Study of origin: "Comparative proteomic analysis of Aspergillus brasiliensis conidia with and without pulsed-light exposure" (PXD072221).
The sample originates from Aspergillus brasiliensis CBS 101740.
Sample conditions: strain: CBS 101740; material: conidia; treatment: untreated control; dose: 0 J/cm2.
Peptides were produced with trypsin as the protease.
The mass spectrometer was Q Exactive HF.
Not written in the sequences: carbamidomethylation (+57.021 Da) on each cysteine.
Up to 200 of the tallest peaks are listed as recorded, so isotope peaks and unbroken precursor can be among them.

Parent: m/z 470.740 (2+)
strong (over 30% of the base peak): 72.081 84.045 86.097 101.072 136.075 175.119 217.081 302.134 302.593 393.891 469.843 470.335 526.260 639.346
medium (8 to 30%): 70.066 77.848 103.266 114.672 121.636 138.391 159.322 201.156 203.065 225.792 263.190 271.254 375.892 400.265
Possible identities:
* SDVLYSTR	highly likely
Mods: none; Molecular formula: C40H65N11O15; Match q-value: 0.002; Source protein: Pyrimidine-specific carbamoyl phosphate synthase-aspartate carbamoyl transferase (ASPBRDRAFT_28713, A0A1L9UPP6); Residues: 2174-2181; Observed mass: 939.465 Da
Identified fragments: 136.075 immonium Y; 86.097 immonium L/I; 526.260 y(4); 72.081 immonium V; 175.119 y(1); 639.346 y(5); 302.134 b(3); 203.065 b(2)